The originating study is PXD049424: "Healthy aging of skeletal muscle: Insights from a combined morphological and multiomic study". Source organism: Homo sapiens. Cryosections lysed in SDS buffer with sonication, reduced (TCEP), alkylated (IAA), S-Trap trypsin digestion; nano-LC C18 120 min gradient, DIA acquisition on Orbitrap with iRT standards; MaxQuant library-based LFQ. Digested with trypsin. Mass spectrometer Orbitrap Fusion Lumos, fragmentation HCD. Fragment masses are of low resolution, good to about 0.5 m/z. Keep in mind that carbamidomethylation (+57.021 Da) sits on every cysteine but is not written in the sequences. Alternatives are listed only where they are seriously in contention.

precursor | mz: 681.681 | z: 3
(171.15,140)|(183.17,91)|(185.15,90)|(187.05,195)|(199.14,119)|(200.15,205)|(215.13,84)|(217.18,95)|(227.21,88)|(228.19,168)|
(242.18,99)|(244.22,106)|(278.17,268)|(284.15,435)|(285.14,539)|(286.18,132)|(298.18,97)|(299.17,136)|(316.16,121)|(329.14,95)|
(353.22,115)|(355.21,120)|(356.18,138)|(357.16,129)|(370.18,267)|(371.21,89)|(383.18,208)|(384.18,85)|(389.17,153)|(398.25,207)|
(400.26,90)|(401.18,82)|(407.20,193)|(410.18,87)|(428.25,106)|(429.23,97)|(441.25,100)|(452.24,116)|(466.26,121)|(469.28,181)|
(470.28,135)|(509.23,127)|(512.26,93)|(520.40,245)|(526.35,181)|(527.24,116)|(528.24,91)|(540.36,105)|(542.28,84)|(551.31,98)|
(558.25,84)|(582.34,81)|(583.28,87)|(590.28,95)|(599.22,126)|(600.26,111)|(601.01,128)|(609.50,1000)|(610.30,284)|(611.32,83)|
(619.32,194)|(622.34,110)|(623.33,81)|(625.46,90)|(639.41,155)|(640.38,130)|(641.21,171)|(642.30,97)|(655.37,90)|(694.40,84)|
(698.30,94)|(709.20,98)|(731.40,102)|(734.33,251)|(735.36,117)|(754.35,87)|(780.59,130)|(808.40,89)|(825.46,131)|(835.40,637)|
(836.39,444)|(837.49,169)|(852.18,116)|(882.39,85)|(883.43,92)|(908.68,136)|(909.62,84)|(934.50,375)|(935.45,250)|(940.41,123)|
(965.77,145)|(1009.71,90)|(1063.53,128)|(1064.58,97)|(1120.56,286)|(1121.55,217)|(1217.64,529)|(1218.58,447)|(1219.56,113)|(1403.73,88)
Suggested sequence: AVN[Deamidated]IAGIGEPGEVTDVIEMK (0.50) / AVNIAGIGEPGEVTDVIEMK with an M+1 precursor (0.05)
The extra dalton could be deamidation or an isotope peak.
Peak identities, assuming the first: 278.17 [y2]; 407.20 [y3]; 520.40 [y4]; 619.32 [y5]; 734.33 [y6]; 835.40 [y7]; 934.50 [y8]; 1063.53 [y9]; 1120.56 [y10]; 1217.64 [y11]; 609.50 [y11^2+]; 1403.73 [y13]; 171.15 [b2]; 655.37 [b14^2+]; 883.43 [b18^2+]; 389.17 [y3-H2O]; 452.24 [b5-H2O]; 509.23 [b6-H2O]; 622.34 [b7-H2O]; 808.40 [b9-H2O]; 735.36 [y6 isotope]; 836.39 [y7 isotope]; 935.45 [y8 isotope]; 1064.58 [y9 isotope]; 1121.55 [y10 isotope]; 1218.58 [y11 isotope]